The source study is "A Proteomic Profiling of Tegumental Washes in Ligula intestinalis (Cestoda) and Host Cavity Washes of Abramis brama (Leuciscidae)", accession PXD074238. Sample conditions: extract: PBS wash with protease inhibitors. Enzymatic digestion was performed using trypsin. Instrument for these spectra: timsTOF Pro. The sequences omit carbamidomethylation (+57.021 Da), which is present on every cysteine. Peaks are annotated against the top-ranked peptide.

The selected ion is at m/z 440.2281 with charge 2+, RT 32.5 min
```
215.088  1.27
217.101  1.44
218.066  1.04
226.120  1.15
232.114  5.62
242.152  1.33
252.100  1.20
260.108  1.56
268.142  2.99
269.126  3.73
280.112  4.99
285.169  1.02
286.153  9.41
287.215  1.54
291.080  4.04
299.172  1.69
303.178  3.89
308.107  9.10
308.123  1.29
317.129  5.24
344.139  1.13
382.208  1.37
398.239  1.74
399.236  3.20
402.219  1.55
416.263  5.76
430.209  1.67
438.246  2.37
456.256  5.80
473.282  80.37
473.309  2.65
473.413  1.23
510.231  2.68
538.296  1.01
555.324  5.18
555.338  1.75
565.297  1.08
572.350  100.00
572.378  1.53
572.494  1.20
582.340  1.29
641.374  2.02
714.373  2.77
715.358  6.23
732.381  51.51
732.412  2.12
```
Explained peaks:
y2+ +QR	303.178
y3+ +L	416.263
y4+ +G	473.282
y5+ +V	572.350
y6+ +C	732.381
b2+ +FC	308.107
y2-H2O+	285.169
y2-NH3+	286.153
y3-NH3+	399.236
y4-NH3+	456.256
y5-NH3+	555.324
y6-NH3+	715.358
a2+	280.112
internal CV	260.108
internal GLQ	299.172
internal CVG	317.129
internal VGLQ	398.239
internal CVGL	430.209
First choice: FCVGLQR, probability 99%
Chemical formula: C38H62N12O10S; Calculated mass: 878.4433 Da; Precursor mass error: -1.8 ppm; Explained intensity: 85%; Bond coverage: 5 of 6; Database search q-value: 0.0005